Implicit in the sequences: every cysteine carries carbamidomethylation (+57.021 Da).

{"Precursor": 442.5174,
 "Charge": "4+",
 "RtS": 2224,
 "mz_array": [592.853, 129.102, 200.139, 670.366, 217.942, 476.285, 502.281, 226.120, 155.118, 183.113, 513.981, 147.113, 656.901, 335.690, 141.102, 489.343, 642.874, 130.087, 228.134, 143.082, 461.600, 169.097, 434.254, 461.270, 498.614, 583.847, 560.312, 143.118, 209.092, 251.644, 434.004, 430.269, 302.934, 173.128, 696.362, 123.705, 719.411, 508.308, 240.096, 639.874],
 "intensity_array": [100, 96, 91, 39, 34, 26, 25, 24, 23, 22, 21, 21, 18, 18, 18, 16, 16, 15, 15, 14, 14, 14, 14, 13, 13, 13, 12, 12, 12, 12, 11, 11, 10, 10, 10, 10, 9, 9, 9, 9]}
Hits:
- NILNKPEVNQKLTKK	99%
Modifications: none; Precursor mass error: -0.5 ppm; Intensity explained: 50%; Protein: Kinesin-like protein KIF11 (KIF11, P52732); Position in protein: 358-372; Taxon: Homo sapiens; Precursor neutral mass: 1766.040 Da; Order not fixed by the main ion series: N1-I2, P6-V8, N9-K11, L12-K14
Labelled peaks: y10(2+) at 592.85 | y1-H2O at 129.10 | a2 at 200.14 | y12(3+) at 476.29 | y13(3+) at 513.98 | y1 at 147.11 | y11(2+) at 656.90 | y4 at 489.34 | y1-NH3 at 130.09 | b2 at 228.13 | y10-H2O(2+) at 583.85 | y7(2+) at 430.27

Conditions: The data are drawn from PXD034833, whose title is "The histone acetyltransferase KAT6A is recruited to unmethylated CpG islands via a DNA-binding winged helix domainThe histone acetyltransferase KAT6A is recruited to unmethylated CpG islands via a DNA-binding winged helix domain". The material is from Homo sapiens. Experimental condition: strain: HEK293; material: cells; extract: FLAG immunoprecipitation. Protease for the digest: trypsin. Recorded with HCD fragmentation (instrument: Q Exactive HF).